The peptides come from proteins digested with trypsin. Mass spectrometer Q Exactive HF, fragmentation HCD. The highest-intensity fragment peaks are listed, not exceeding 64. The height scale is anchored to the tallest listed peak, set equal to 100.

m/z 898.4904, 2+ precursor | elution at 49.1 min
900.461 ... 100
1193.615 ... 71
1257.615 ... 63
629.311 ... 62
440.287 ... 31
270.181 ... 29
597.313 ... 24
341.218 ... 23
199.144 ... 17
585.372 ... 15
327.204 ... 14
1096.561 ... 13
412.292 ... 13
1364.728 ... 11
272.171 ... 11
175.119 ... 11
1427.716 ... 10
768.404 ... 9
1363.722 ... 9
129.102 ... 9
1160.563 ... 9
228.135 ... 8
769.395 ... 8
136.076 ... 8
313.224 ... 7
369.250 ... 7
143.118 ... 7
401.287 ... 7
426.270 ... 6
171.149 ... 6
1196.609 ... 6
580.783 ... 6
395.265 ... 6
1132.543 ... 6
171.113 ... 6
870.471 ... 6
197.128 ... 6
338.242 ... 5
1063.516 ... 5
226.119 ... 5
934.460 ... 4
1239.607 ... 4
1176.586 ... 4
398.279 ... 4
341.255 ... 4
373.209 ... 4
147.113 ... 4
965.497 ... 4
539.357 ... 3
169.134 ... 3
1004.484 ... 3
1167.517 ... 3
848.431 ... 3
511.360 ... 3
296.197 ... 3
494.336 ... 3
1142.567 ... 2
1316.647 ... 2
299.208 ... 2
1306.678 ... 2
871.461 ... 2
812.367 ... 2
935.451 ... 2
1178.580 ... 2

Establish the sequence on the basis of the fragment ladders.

The neutral mass is 1794.966 Da for the 2+ precursor at m/z 898.4904.

Here is the y series, read from the C-terminus and starting from water plus a proton (19.018):
y1 175.119: +156.101 = R
y2 272.171: +97.052 = P
y? 585.372: +313.201 = a gap that this step does not resolve
y? 934.460: +349.088 = a gap that this step does not resolve
y? 1063.516: +129.056 = E
y? 1160.563: +97.047 = P
y? 1257.615: +97.052 = P
y? 1427.716: +170.101 = possibly A + V, or G + L/I
Gap between the last y ion and the whole peptide (MH+): 368.26 = a gap that this step does not resolve

b ions: N-terminus first, starting mass one proton (1.007):
b2 199.144: +198.137 = tentatively V + V
b3 270.181: +71.037 = A
b4 369.250: +99.069 = V
b5 426.270: +57.020 = G
b6 539.357: +113.087 = L/I
b? 1096.561: +557.204 = a gap that this step does not resolve

b 1096.561 plus y 934.460 differs from the neutral mass plus two protons by 234.04 = a gap that this step does not resolve
b 1096.561 plus y 585.372 differs from the neutral mass plus two protons by 115.05 = D

Together the steps give [198.137]AVGLPPE[234.04]D[313.201]PR, with each open stretch written as its mass. Leu and Ile weigh the same, so both are written L.

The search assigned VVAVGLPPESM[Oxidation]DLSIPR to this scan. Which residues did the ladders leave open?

198.137 = VV (calculated 198.137)
234.04 = SM[Oxidation] (calculated 234.067)
313.201 = LSI (calculated 313.200)
The peptide's calculated mass is 1794.955 Da.

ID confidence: very high, 99%
Assigned peaks: {"y11-CH4SO": 1193.615, "y11": 1257.615, "y11^2": 629.311, "b3": 270.181, "y11-CH4SO^2": 597.313, "int. AVGL": 341.218, "b2": 199.144, "y5": 585.372, "int. VAVG": 327.204, "b11": 1096.561, "y13-CH4SO 13C": 1364.728, "y2": 272.171, "y1": 175.119, "y13": 1427.716, "y13-CH4SO": 1363.722, "y10": 1160.563, "int. AVG": 228.135, "b4": 369.250, "b5": 426.270, "a2": 171.149, "y10^2": 580.783, "y8-CH4SO": 870.471, "y9": 1063.516, "y8": 934.460, "y11-H2O": 1239.607, "a5": 398.279, "a4": 341.255, "b6": 539.357, "a6": 511.360, "b13-H2O": 1306.678}